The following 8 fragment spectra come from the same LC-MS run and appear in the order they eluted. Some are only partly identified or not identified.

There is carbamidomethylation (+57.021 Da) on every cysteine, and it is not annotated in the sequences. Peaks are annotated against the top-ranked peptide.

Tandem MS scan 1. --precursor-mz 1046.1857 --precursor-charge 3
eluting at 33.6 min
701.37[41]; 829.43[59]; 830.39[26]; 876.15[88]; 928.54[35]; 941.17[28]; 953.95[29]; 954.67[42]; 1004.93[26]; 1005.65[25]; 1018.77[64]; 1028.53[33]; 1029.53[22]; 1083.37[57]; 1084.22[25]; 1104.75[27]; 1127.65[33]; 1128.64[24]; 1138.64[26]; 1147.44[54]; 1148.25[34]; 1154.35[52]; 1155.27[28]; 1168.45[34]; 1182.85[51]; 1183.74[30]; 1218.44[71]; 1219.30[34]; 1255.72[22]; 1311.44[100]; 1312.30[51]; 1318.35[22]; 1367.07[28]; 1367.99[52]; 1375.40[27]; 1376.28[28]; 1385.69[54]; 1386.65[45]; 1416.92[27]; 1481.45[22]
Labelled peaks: 829.43 y7 | 928.54 y8 | 1127.65 y10 | 1255.72 y11 | 876.15 y16^2+ | 953.95 y17^2+ | 1018.77 y18^2+ | 1083.37 y19^2+ | 1147.44 y20^2+ | 1182.85 y21^2+ | 1311.44 y24^2+ | 1375.40 y25^2+ | 1385.69 b13 | 941.17 b18^2+ | 1004.93 b19^2+ | 1104.75 b21^2+ | 1154.35 b22^2+ | 1367.07 b26^2+ | 1416.92 b27^2+ | 1481.45 b28^2+ | 701.37 b7 or y6 | 1218.44 y22^2+ or b23^2+ | 830.39 y7 iso1 | 1128.64 y10 iso1 | 1386.65 b13 iso1
What it could be:
#1 SAVEQGEAAQEERPQAQAQAQVQAQVVER via the M+1 peak, 0.95
PTMs: none | Elemental formula: C128H211N43O49 | Calculated mass: 3134.5341 Da | Explained intensity: 69% | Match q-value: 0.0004 | Organism: Chlamydomonas reinhardtii | Neutral mass: 3135.535 Da (M+1 peak)

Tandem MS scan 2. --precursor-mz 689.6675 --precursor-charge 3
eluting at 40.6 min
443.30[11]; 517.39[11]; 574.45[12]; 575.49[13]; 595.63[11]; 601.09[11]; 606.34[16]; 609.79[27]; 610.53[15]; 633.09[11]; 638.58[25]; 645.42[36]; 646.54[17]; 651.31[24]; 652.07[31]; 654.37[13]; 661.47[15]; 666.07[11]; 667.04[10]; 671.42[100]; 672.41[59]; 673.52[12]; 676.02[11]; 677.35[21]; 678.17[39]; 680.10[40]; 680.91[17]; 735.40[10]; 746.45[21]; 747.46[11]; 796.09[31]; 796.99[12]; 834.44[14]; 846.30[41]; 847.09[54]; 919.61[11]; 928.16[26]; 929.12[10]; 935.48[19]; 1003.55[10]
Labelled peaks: 443.30 y4 | 606.34 y5 | 735.40 y6 | 796.09 y14^2+ | 928.16 y16^2+ | 609.79 b11^2+ | 846.30 b8 or y15^2+
What it could be:
#1 NPYTGELAKEDLEYNGPR via the M+1 peak, 0.90
PTMs: none | Elemental formula: C90H136N24O32 | Calculated mass: 2064.9752 Da | Explained intensity: 18% | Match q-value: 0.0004 | Organism: Chlamydomonas reinhardtii | Neutral mass: 2065.981 Da (M+1 peak)

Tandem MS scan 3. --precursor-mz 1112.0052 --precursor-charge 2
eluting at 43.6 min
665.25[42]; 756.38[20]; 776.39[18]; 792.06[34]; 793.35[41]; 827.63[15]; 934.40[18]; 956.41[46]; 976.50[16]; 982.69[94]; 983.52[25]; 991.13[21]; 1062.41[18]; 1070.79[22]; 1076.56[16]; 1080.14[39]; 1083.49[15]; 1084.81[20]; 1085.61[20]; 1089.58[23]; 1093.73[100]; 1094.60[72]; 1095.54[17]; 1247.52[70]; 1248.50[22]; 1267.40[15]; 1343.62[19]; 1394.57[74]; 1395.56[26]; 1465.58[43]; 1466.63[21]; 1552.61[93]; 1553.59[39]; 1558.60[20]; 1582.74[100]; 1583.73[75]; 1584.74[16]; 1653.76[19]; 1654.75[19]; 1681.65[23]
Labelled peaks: 756.38 y5 | 1343.62 y10 | 1582.74 y13 | 792.06 y13^2+ | 1653.76 y14 | 827.63 y14^2+ | 934.40 y17^2+ | 982.69 y18^2+ | 1583.73 y13 iso1 | 1654.75 y14 iso1
What it could be:
#1 EEPAAAAPAAEEVTEHWEER via the M+1 peak, 0.90
PTMs: none | Elemental formula: C95H140N26O36 | Calculated mass: 2220.9924 Da | Explained intensity: 29% | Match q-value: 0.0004 | Organism: Chlamydomonas reinhardtii | Neutral mass: 2221.996 Da (M+1 peak)

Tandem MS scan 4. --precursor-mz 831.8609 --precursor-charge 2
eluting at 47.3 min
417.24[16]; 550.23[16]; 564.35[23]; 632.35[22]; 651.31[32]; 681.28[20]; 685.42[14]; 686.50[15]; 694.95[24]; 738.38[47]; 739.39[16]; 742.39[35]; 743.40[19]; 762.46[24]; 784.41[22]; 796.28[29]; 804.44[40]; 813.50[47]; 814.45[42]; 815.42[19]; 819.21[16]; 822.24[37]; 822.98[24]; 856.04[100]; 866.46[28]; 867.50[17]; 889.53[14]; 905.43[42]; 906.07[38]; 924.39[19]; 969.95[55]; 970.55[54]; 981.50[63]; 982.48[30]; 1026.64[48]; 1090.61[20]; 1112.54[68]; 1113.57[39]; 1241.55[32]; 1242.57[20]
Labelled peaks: 417.24 y3 | 564.35 y4 | 651.31 y5 | 738.38 y6 | 866.46 y7 | 981.50 y8 | 1112.54 y9 | 1241.55 y10 | 694.95 y11^2+ | 550.23 b5 | 681.28 b6 | 796.28 b7 | 924.39 b8 | 822.24 p-H2O^2+ | 739.39 y6 iso1 | 867.50 y7 iso1 | 982.48 y8 iso1 | 1113.57 y9 iso1 | 1242.57 y10 iso1
What it could be:
#1 TGDFEMDQSSFIER via the M+1 peak, 0.99
PTMs: none | Elemental formula: C70H104N18O27S | Calculated mass: 1660.7039 Da | Explained intensity: 45% | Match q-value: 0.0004 | Neutral mass: 1661.707 Da (M+1 peak)

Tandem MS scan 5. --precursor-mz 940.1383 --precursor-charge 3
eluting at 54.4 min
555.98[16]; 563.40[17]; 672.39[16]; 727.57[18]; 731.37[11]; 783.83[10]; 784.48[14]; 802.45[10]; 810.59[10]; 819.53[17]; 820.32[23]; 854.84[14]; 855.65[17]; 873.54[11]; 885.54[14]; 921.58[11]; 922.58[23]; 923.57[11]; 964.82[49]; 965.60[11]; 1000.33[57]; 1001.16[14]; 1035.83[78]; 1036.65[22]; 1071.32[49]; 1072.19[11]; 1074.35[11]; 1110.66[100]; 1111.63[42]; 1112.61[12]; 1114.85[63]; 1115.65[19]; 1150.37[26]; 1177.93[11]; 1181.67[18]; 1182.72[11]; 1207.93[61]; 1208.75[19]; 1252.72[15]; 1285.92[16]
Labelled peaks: -
What it could be: unidentified
Neutral mass: 2817.393 Da

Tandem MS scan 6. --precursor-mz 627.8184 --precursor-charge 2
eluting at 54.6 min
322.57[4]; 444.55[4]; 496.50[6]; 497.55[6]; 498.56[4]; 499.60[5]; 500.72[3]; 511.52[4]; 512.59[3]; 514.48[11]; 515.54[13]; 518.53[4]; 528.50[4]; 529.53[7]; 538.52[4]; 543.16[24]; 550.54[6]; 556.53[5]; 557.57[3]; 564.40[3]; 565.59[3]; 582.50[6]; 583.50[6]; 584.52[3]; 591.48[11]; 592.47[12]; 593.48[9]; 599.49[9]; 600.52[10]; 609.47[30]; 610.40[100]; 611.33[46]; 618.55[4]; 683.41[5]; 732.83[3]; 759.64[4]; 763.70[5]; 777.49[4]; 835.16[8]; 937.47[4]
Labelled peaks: 550.54 y4 | 777.49 y6 | 937.47 y7 | 543.16 y8^2+ | 599.49 y9^2+ | 592.47 b5 | 759.64 y6-H2O | 564.40 a5
What it could be:
#1 GIFCNIDIFR, 0.90
PTMs: only the fixed ones | Elemental formula: C57H87N15O15S | Calculated mass: 1253.6227 Da | Explained intensity: 16% | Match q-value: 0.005 | Organism: Chlamydomonas reinhardtii | Neutral mass: 1253.622 Da

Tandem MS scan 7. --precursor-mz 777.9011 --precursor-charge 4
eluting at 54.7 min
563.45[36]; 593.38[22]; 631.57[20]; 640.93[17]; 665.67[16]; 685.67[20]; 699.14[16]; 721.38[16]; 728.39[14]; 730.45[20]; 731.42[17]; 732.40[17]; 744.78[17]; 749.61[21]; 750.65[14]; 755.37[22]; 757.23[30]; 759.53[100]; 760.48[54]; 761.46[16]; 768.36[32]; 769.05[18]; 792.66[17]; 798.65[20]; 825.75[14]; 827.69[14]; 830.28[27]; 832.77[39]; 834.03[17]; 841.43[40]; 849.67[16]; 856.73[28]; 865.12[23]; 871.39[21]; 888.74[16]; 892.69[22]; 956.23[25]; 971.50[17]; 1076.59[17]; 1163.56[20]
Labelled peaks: 757.23 y15^2+ | 792.66 y16^2+ | 856.73 y17^2+ | 956.23 y19^2+ | 971.50 b9 | 699.14 b13^2+ | 798.65 b15^2+ | 834.03 b16^2+ | 841.43 b24^3+ | 888.74 b26^3+
What it could be:
#1 DAADRLEAELLQAQAAAAADREQLAAAAQR via the M+1 peak, 0.75
Neutral mass: 3107.575 Da (M+1 peak)

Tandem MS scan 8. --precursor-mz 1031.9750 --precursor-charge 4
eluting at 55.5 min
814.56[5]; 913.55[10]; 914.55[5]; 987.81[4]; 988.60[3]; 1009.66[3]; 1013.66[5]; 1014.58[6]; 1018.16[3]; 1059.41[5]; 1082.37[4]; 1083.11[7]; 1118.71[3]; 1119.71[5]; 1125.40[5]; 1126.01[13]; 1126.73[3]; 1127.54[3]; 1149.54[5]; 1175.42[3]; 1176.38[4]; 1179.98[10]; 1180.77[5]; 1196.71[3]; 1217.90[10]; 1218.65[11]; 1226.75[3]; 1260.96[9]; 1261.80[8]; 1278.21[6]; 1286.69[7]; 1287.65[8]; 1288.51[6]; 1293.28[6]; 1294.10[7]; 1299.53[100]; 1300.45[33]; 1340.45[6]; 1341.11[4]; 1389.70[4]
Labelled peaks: 1127.54 y10 | 1226.75 y11 | 1389.70 y12 | 1126.01 y19^2+ | 1217.90 y31^3+ | 1260.96 y32^3+ | 1179.98 b20^2+
What it could be:
#1 NIDENYEAAMEHNPENFIQVNM(ox)LYVDMEVNGVHVK via the M+3 peak, 0.55
#2 NIDENYEAAM(ox)EHNPENFIQVNMLYVDMEVNGVHVK via the M+3 peak, 0.20
#3 NIDENYEAAMEHNPENFIQVNMLYVDM(ox)EVNGVHVK via the M+3 peak, 0.05
Organism: Chlamydomonas reinhardtii | Neutral mass: 4123.871 Da (M+3 peak)

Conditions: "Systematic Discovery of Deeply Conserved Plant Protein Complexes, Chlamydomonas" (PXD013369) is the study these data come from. The sample material stems from Chlamydomonas reinhardtii. Co-fractionation mass spectrometry (CF-MS) of Chlamydomonas reinhardtii native protein extracts, used to find conserved plant protein complexes. Whole-organism extract of strain UTEX 90 was separated by size exclusion and by ion exchange chromatography. An attempted nuclear extract of the cell-wall-less strain UTEX 2337 was separated by size exclusion. Each fraction was analysed by LC-MS/MS. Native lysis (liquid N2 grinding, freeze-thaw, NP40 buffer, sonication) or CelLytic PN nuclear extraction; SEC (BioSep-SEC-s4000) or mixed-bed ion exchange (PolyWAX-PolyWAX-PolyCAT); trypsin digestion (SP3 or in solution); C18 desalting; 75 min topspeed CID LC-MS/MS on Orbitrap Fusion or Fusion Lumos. Sample details: run type: fraction series; material: whole cells; fraction: 50. Proteins were digested with trypsin. The method of fragmentation was CID. Fragment m/z values are accurate only to about 0.5.